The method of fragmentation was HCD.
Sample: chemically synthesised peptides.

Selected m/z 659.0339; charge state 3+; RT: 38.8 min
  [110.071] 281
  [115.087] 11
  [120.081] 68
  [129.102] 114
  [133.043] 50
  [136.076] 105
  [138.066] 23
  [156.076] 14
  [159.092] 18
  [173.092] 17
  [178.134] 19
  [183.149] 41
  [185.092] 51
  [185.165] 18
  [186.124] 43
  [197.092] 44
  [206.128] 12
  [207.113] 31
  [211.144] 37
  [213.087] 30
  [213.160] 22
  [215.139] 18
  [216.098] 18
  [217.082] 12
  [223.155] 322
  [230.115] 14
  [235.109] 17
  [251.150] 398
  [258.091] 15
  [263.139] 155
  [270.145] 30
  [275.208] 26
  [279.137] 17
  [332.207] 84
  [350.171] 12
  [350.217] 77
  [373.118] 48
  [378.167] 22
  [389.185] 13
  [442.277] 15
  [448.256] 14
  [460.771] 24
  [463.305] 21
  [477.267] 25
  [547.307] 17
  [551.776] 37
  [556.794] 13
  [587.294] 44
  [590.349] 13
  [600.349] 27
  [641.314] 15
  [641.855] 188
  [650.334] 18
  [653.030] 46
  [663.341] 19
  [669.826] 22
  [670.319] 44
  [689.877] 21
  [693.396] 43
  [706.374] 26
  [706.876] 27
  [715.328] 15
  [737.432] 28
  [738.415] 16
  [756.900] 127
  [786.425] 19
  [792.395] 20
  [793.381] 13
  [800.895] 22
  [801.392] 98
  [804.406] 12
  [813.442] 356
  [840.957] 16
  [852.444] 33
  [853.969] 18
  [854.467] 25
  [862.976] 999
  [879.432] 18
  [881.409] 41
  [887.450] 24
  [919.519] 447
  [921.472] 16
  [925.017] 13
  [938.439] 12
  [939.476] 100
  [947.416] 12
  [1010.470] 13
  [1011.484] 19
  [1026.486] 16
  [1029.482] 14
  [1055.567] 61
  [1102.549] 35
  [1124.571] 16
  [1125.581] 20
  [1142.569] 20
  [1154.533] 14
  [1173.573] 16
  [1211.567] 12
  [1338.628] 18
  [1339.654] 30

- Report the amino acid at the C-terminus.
  G (glycine).

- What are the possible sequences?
  1. HLVLTEARPTAWPRLSAG (confidence 0.99)

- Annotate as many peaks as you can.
  110.071 Imm-H, 159.092 Imm-W, 173.092 internal TA, 185.165 internal LV-CO, 213.160 internal LV, 215.139 internal LT, 216.098 y3-H2O, 223.155 a2, 251.150 b2, 270.145 internal PTA, 332.207 b3-H2O, 350.217 b3, 460.771 b8++, 463.305 b4, 600.349 y6, 641.855 y12++, 653.030 precursor-H2O+++, 693.396 b6, 706.374 y13++, 706.876 y13++ iso1, 756.900 y14++, 786.425 y7, 813.442 y15++, 853.969 y16-H2O++, 854.467 y16-NH3++, 862.976 y16++, 919.519 y17++, 1055.567 y10

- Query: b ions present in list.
  b2, b3, b4, b6 and b8.